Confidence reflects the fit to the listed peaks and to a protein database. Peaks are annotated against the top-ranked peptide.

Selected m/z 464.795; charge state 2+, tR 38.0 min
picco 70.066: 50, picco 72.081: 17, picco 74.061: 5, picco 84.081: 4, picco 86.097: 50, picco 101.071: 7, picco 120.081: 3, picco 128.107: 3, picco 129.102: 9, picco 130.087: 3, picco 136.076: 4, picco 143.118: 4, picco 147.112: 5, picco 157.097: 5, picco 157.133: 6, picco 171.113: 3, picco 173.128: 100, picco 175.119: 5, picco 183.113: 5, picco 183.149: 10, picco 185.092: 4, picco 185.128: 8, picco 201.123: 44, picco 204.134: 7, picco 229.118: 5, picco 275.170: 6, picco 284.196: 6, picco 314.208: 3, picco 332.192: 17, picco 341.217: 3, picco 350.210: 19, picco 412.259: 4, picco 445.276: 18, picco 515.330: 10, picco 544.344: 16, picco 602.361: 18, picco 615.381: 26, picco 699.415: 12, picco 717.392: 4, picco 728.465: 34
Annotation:
a2 173.13
immonium L/I 86.10
b2 201.12
y8 728.47
y7 615.38
y5 445.28
y4 332.19
immonium V 72.08
y6 544.34
y1-18 129.10
internal IA 185.13
y2 204.13
internal VIA 284.20
y3 275.17
internal IA-28 157.13
y1 147.11
a1 74.06
b2-18 183.11
immonium K-17 84.08
internal AV-28 143.12
internal AV 171.11
b3 314.21
internal AVLG 341.22
y1-17 130.09
Putative peptide: TVIAVLGAGK
Probability correct: 99%
Other possibilities: none in contention
Calculated mass: 927.5753 Da
Intensity explained: 71%
Backbone bonds with an ion: 8 of 9
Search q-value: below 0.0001
Protein: Pyrroline-5-carboxylate reductase (proC, A0A9R0U5X6)
Position in protein: 2-11
Protein's organism: Amycolatopsis mediterranei
Precursor neutral mass: 927.575 Da
Stretches of unproven order: T1-V2

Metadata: Material from Amycolatopsis mediterranei S699 was analysed. Conditions of this sample: material: cells. The sample was digested using trypsin. The mass spectrometer was Q Exactive.